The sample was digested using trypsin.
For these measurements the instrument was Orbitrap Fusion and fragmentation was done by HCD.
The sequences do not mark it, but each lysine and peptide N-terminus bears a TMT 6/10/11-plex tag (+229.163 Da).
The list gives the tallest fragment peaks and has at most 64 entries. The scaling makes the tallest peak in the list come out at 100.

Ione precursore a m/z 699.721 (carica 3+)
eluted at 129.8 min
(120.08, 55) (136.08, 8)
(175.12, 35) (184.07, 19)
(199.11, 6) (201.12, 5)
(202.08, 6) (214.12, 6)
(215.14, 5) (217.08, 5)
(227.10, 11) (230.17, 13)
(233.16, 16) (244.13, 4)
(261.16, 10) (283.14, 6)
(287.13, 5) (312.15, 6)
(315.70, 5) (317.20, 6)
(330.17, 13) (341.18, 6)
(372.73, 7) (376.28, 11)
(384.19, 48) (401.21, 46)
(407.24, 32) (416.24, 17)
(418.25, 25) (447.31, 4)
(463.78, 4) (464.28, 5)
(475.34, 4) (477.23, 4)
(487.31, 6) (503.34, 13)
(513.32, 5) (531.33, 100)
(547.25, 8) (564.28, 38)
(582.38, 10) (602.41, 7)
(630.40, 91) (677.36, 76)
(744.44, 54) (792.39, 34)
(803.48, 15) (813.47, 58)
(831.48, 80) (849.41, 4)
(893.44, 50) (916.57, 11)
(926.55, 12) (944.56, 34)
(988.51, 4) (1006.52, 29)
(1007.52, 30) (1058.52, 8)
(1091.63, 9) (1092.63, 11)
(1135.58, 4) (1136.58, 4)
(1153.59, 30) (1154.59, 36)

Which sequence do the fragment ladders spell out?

The 3+ precursor at m/z 699.721 corresponds to a neutral mass of 2096.141 Da.

y ions: C-terminus first, starting mass water plus a proton (19.018):
y1 175.12: +156.10 = R
y3 401.21: +226.09 = perhaps E + P (order unknown)
y4 564.28: +163.07 = Y
y5 677.36: +113.08 = L/I
y6 792.39: +115.03 = D
y7 893.44: +101.05 = T
y8 1006.52: +113.08 = L/I
y9 1153.59: +147.07 = F
Final y -> MH+: 943.56 = an unresolved gap

b series | from N-terminus | start H+ (1.007):
b1 317.20: +316.19 = S with the terminal +229.16
b2 418.25: +101.05 = T
b3 531.33: +113.08 = L/I
b4 630.40: +99.07 = V
b5 744.44: +114.04 = N
b6 831.48: +87.04 = S
b7 944.56: +113.08 = L/I
b8 1091.63: +147.07 = F

Together the steps give STLVNSLFLTDLY<226.09>R, with each open stretch written as its mass. Any L could be I.

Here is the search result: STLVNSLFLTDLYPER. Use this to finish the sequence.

226.09 Da is PE, whose residues add up to 226.095.
Whole peptide: calculated 2096.136 Da, measured 2096.141.

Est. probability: 99%
What each peak is: 531.33 [b3], 630.40 [b4], 831.48 [b6], 677.36 [y5], 813.47 [b6-H2O], 120.08 [imm(F)], 744.44 [b5], 893.44 [y7], 384.19 [y3-NH3], 401.21 [y3], 564.28 [y4], 1154.59 [y9 13C], 175.12 [y1], 792.39 [y6], 944.56 [b7], 1153.59 [y9], 1007.52 [y8 13C], 1006.52 [y8], 418.25 [b2], 184.07 [int NS-H2O], 233.16 [int LF-CO], 803.48 [a6], 503.34 [a3], 230.17 [tag ion], 330.17 [int LTD], 926.55 [b7-H2O], 916.57 [a7], 1092.63 [b8 13C], 227.10 [int PE], 261.16 [int LF], 1091.63 [b8], 547.25 [y4-NH3], 136.08 [imm(Y)], 602.41 [a4], 199.11 [int PE-CO], 312.15 [int LTD-H2O], 214.12 [int VN], 202.08 [int NS], 317.20 [b1], 217.08 [int TD], 215.14 [int TL], 513.32 [b3-H2O], 201.12 [int SL], 287.13 [y2-NH3], 1136.58 [y9-H2O 13C], 477.23 [int FLTD], 988.51 [y8-H2O], 1135.58 [y9-H2O]